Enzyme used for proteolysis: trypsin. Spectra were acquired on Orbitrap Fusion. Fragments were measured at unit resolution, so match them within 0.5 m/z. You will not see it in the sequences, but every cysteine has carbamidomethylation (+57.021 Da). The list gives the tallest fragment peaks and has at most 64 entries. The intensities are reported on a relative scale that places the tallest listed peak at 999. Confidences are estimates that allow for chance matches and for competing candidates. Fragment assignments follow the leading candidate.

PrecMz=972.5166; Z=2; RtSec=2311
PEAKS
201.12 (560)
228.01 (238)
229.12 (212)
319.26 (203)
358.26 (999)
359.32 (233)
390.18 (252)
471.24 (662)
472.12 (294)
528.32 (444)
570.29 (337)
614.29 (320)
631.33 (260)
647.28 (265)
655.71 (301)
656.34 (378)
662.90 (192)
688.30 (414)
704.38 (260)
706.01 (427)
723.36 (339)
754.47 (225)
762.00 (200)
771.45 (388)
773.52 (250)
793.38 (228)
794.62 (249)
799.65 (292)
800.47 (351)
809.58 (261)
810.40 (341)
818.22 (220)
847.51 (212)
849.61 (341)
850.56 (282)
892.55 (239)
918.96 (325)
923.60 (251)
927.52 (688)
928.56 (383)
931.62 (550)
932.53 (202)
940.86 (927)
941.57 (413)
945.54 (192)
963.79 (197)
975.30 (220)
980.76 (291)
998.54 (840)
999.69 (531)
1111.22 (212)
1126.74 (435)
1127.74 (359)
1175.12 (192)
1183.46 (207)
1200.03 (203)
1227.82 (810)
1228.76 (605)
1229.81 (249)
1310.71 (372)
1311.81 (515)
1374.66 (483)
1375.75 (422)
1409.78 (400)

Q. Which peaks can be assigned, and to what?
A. 528.32 y(5) | 771.45 y(7) | 927.52 y(9) | 998.54 y(10) | 1126.74 y(11) | 1227.82 y(12) | 614.29 y(12)++ | 1374.66 y(13) | 358.26 b(3) | 471.24 b(4) | 570.29 b(5) | 754.47 y(7)-NH3 | 800.47 b(7)-H2O | 201.12 a(2) | 963.79 precursor-H2O++ | 359.32 b(3) M+1 | 928.56 y(9) M+1 | 999.69 y(10) M+1 | 1127.74 y(11) M+1 | 1228.76 y(12) M+1 | 1375.75 y(13) M+1

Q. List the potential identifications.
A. DIELVM[Oxidation]TQAGVSRPNAVK (near certain, 99%)

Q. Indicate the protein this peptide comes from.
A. Nascent polypeptide-associated complex subunit alpha-like protein 1 (At3g12390, Q9LHG9), residues 168 to 185; the same sequence is also encoded elsewhere (other genes: 1).

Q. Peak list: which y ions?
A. y5, y7, y9, y10, y11, y12 and y13.

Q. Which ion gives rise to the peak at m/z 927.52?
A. m/z 927.52 represents y(9), namely the last 9 residues (GVSRPNAVK), charge 1+.

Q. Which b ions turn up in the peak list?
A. b3, b4 and b5.